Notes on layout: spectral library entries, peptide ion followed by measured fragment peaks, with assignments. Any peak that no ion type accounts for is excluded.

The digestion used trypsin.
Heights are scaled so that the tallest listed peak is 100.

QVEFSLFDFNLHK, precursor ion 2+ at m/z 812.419
110.071|32[Imm-H] 120.081|100[Imm-F] 129.102|58[y1-H2O] 130.086|20[y1-NH3] 147.113|61[y1] 200.139|56[a2] 211.107|20[b2-NH3] 228.134|28[b2] 284.171|26[y2] 339.166|23[b3-H2O]
340.150|22[b3-NH3] 364.149|18[int EFS] 463.218|19[int VEFS] 658.366|19[y5] 803.408|18[precursor-H2O++] 920.462|38[y7] 1120.578|41[y9] 1267.643|18[y10] 1396.687|23[y11]
Confidence: 0.90